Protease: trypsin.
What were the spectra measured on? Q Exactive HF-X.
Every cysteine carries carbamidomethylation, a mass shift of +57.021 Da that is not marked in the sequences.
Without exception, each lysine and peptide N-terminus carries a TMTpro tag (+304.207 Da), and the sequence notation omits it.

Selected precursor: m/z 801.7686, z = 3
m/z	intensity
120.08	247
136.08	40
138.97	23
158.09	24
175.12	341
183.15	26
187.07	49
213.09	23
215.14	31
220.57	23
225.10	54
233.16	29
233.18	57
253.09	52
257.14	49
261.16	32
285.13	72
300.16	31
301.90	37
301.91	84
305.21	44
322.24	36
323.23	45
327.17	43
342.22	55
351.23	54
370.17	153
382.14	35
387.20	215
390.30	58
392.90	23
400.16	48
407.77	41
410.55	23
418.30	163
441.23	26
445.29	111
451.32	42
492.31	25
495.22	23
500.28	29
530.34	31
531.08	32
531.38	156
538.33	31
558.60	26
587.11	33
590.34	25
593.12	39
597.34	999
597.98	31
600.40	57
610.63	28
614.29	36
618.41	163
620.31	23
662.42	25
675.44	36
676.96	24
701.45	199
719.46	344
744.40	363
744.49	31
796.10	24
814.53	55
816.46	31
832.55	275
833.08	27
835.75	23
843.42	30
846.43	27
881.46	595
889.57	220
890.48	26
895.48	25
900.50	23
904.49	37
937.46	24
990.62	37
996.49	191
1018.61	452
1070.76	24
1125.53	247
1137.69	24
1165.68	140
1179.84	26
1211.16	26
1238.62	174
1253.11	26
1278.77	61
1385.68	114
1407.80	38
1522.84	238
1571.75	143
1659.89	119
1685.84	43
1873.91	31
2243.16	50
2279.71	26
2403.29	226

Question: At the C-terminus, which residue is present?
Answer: Arginine, i.e. R.

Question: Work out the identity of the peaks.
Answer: [(175.12, "y(1)"), (387.20, "y(3)"), (500.28, "y(4)"), (597.34, "y(5)"), (744.40, "y(6)"), (881.46, "y(7)"), (441.23, "y(7)++"), (996.49, "y(8)"), (1125.53, "y(9)"), (1238.62, "y(10)"), (1385.68, "y(11)"), (1571.75, "y(13)"), (418.30, "b(1)"), (531.38, "b(2)"), (618.41, "b(3)"), (719.46, "b(4)"), (832.55, "b(5)"), (889.57, "b(6)"), (1018.61, "b(7)"), (1165.68, "b(8)"), (1278.77, "b(9)"), (1407.80, "b(10)"), (1522.84, "b(11)"), (1659.89, "b(12)"), (158.09, "y(1)-NH3"), (370.17, "y(3)-NH3"), (600.40, "b(3)-H2O"), (701.45, "b(4)-H2O"), (814.53, "b(5)-H2O"), (390.30, "a(1)"), (990.62, "a(7)"), (1137.69, "a(8)"), (796.10, "precursor-NH3+++"), (2403.29, "precursor"), (187.07, "internal GE"), (213.09, "internal PD"), (215.14, "internal TL"), (225.10, "internal DH-CO"), (233.16, "internal FL-CO"), (253.09, "internal DH"), (257.14, "internal HF-CO"), (261.16, "internal FL"), (285.13, "internal HF"), (300.16, "internal LGE"), (382.14, "internal EDH"), (400.16, "internal DHF"), (495.22, "internal LEDH"), (120.08, "F immonium"), (305.21, "whole tag")]

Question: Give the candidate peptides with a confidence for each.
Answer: {"LLSTLGEFLEDHFPLPDR": "near certain, 99%"}

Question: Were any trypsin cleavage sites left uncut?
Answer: None.

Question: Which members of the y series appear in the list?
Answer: y1, y3, y4, y5, y6, y7, y8, y9, y10, y11 and y13.

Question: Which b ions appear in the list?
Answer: b1, b2, b3, b4, b5, b6, b7, b8, b9, b10, b11 and b12.

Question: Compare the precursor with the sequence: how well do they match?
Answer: Theory gives m/z 801.7675; the error is then +1.4 ppm.